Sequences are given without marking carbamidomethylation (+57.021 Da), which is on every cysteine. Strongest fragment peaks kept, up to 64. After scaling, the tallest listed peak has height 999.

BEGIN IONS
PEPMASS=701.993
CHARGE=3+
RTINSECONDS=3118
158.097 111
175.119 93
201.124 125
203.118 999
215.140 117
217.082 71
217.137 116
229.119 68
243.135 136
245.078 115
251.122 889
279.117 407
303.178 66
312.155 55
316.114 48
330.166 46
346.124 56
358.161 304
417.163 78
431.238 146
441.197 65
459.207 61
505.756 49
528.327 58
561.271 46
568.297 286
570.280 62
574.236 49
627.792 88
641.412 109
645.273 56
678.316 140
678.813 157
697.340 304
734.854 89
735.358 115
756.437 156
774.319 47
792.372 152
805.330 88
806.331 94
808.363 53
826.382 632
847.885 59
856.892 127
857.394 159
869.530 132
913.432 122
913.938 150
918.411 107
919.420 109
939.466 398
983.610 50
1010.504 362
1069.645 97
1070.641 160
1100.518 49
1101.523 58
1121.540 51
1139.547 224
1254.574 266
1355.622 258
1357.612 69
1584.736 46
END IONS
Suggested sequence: FMLEDLTDEAIEEHQQR, probability 99%
PTMs: none | Theoretical neutral mass: 2102.9579 Da | Matched intensity: 71% | Bond coverage: 15 of 16 | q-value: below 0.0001 | Source protein: G domain-containing protein (FUG_LOCUS616, A0A2H3FLC7) | Protein's organism: Gibberella zeae | Order taken from the database: F1-M2
Assignments:
175.119	y1
303.178	y2
431.238	y3
568.297	y4
697.340	y5
826.382	y6
939.466	y7
1010.504	y8
505.756	y8 2+
1139.547	y9
570.280	y9 2+
1254.574	y10
627.792	y10 2+
1355.622	y11
678.316	y11 2+
734.854	y12 2+
792.372	y13 2+
856.892	y14 2+
913.432	y15 2+
279.117	b2
1121.540	y9-H2O
561.271	y9-H2O 2+
847.885	y14-H2O 2+
251.122	a2
201.124	int. DL-CO
215.140	int. LT
217.082	int. TD
229.119	int. DL
243.135	int. LE
245.078	int. ED
312.155	int. DLT-H2O
316.114	int. DEA
330.166	int. DLT
346.124	int. TDE
358.161	int. LED
417.163	int. TDEA
459.207	int. EDLT
678.813	y11 2+ M+1
735.358	y12 2+ M+1
857.394	y14 2+ M+1
913.938	y15 2+ M+1
Another precursor seems to contribute: YFNHENIISILDIQKPR [z=3] - y4 528.327, y5 641.412, y6 756.437, b6 805.330, b7 918.411, y9 1069.645

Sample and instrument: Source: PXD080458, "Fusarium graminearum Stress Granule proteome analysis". Species of origin: Fusarium graminearum. For digestion, trypsin was used. Instrument for these spectra: Q Exactive.